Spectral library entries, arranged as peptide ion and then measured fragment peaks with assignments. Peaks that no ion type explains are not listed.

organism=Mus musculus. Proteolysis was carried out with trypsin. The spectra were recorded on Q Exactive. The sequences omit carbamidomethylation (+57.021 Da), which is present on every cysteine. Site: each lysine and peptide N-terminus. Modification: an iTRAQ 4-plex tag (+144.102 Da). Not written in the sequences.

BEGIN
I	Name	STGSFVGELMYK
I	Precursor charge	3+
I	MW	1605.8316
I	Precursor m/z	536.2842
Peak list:
102.055/9 imm(E), 104.053/6 imm(M), 120.081/15 imm(F)
136.076/11 imm(Y), 145.108/8 whole tag, 187.071/16 internal GE
291.215/54 y(1), 300.155/5 internal GEL, 390.210/7 b(3)
454.278/100 y(2), 459.232/22 b(4)-18, 477.243/30 b(4)
585.319/58 y(3), 596.316/20 a(5), 606.301/35 b(5)-18
624.311/56 b(5), 698.403/19 y(4), 723.380/25 b(6)
780.402/27 b(7), 881.449/8 a(8), 884.467/14 y(6)
909.444/37 b(8)
END
Match probability: 0.99

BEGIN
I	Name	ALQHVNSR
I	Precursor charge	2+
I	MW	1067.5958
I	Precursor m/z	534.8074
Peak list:
110.071/17 imm(H), 145.108/30 whole tag, 158.092/7 y(1)-17
175.119/32 y(1), 188.150/40 a(1), 209.140/7 internal HV-28
216.146/62 b(1), 237.134/14 internal HV, 245.124/8 y(2)-17
262.151/11 y(2), 297.677/16 b(4)^2, 301.235/11 a(2)
329.230/31 b(2), 359.167/16 y(3)-17, 376.193/25 y(3)
379.208/11 internal LQH, 404.232/9 b(6)^2, 429.294/19 a(3)
457.289/62 b(3), 475.262/53 y(4), 525.800/10 p-18^2
526.293/17 p-17^2, 566.353/21 a(4), 594.349/31 b(4)
595.295/21 y(5)-17, 612.321/100 y(5), 693.417/10 b(5)
722.370/10 y(6)-18, 723.354/21 y(6)-17, 740.380/70 y(6)
836.436/8 y(7)-17, 853.463/95 y(7)
END
Match probability: 0.99

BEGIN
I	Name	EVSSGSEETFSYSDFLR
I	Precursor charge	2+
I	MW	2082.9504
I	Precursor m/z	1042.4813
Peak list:
120.081/17 imm(F), 136.075/16 imm(Y), 145.108/27 whole tag
158.092/9 y(1)-17, 175.119/62 y(1), 246.157/60 a(1)
271.176/7 y(2)-17, 274.152/100 b(1), 345.225/8 a(2)
350.133/9 internal SDF, 373.220/30 b(2), 432.256/7 a(3)
435.271/67 y(3), 442.241/16 b(3)-18, 460.252/16 b(3)
529.273/11 b(4)-18, 586.296/9 b(5)-18, 604.306/9 b(5)
691.338/8 b(6), 800.391/8 y(6), 820.378/8 b(7)
887.425/11 y(7), 1032.458/7 b(9)-18, 1034.490/7 y(8)
1135.546/16 y(9), 1537.683/7 y(13), 1624.707/9 y(14)
END
Match probability: 0.99